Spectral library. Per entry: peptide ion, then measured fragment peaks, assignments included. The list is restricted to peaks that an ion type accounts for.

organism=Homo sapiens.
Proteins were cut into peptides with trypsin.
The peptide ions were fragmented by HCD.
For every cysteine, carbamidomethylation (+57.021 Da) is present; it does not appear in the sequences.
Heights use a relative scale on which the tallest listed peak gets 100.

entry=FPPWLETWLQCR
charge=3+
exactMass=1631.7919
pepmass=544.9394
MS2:
101.072 : 14 imm. Q
102.056 : 21 imm. E
120.081 : 90 imm. F
159.092 : 100 imm. W
175.119 : 34 y1
217.134 : 26 a2
242.150 : 13 internal-LQ
245.130 : 17 b2
284.139 : 10 internal-PW
335.149 : 18 y2
446.185 : 10 y3-NH3
463.207 : 84 y3
576.292 : 83 y4
623.320 : 22 internal-PPWLE
641.350 : 15 b5
742.391 : 9 a6
762.366 : 23 y5
770.385 : 16 b6
853.416 : 9 b7-H2O
863.412 : 19 y6
871.431 : 8 b7
$$$$
Estimated confidence: very high, 99%

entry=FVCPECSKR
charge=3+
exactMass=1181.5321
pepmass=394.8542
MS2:
102.056 : 2 imm. E
120.082 : 100 imm. F
133.044 : 18 imm. C(cam)
175.120 : 17 y1
199.109 : 5 internal-PE-CO
219.151 : 44 a2
227.104 : 2 internal-PE
230.097 : 2 internal-CP-CO
232.112 : 2 internal-VC-CO
247.145 : 4 b2
258.092 : 2 internal-CP
260.109 : 5 internal-VC
303.217 : 1 y2
331.160 : 5 y5-H2O^2
387.134 : 4 internal-CPE
388.692 : 35 y6^2
390.249 : 6 y3
407.174 : 1 b3
459.704 : 13 y7-H2O^2
460.199 : 19 y7-NH3^2
468.707 : 23 y7^2
518.240 : 1 y8^2
550.281 : 16 y4
661.306 : 2 y5-H2O
662.298 : 2 y5-NH3
679.325 : 16 y5
776.377 : 26 y6
$$$$
Estimated confidence: very high, 99%

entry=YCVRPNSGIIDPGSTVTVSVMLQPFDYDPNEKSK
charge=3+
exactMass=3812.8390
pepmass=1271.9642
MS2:
234.147 : 6 y2
242.152 : 7 internal-LQ
362.243 : 7 y3
638.247 : 11 internal-PFDYD
670.314 : 15 y11^2
702.382 : 74 y6
725.836 : 9 y12-NH3^2
800.385 : 10 y7-NH3
809.395 : 7 b15^2
817.410 : 11 y7
849.920 : 11 b16-H2O^2
858.927 : 9 b16^2
859.427 : 11 b16^2 isotope
900.455 : 14 b17-H2O^2
909.448 : 10 b17^2
949.976 : 19 b18-H2O^2
980.473 : 18 y8
993.503 : 16 b19-H2O^2
1002.493 : 7 b19^2
1043.039 : 12 b20-H2O^2
1047.506 : 10 b9
1095.502 : 8 y9
1117.554 : 8 b21^2
1160.592 : 30 b10
1174.086 : 7 b22^2
1270.146 : 11 y23^2
1275.624 : 72 b11
1322.597 : 7 y11-NH3
1339.625 : 100 y11
1450.662 : 22 y12-NH3
1467.692 : 10 y12
1580.757 : 16 y13
1711.819 : 11 y14
1712.827 : 20 y14 isotope
1716.849 : 8 b16
1717.821 : 8 b31-H2O^2
1897.882 : 9 y16
1898.890 : 13 y16 isotope
$$$$
Estimated confidence: very high, 99%